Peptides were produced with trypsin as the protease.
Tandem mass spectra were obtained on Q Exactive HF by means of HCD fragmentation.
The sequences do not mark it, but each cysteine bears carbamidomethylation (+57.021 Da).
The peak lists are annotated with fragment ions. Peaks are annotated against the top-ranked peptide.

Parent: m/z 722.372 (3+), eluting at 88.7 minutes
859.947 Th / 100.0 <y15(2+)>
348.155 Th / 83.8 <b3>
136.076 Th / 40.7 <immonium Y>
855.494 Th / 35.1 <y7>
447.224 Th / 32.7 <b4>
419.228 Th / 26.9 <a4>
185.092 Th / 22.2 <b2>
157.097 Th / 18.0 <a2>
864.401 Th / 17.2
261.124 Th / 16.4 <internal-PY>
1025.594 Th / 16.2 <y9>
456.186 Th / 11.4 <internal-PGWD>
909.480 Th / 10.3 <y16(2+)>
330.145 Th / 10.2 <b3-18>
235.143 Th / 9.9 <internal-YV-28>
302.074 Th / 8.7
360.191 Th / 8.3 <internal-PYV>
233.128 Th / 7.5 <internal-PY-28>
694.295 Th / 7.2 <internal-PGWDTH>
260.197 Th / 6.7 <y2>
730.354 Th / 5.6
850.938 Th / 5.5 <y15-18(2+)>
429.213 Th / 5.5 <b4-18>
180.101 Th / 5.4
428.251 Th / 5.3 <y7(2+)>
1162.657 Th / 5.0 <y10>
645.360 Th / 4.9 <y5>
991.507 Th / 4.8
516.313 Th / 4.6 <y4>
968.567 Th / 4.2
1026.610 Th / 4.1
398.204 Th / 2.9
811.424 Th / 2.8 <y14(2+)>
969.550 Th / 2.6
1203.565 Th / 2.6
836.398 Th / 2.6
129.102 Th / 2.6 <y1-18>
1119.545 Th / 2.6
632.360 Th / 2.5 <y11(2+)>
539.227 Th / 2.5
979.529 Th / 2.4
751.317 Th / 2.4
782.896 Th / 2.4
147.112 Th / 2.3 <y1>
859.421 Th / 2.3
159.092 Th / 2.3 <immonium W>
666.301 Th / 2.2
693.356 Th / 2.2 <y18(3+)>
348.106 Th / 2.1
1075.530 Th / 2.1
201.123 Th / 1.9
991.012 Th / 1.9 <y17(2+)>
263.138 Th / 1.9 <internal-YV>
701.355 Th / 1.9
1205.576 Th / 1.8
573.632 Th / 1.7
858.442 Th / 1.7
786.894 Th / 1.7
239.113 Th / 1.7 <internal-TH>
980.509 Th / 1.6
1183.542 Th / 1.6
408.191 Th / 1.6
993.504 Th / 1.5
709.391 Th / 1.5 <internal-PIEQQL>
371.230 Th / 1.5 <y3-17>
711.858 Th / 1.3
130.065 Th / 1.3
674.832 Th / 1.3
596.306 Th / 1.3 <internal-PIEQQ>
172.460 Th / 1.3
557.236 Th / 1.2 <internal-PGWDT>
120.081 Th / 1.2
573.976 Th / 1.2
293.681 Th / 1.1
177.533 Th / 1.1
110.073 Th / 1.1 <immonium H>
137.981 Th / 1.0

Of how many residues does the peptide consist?
19 residues long.

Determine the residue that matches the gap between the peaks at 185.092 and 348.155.
The spacing of 163.063 matches tyrosine (Y), whose residue mass is 163.063.

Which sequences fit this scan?
SPYVPGWDTHGLPIEQQLK
Match confidence: secure, 99%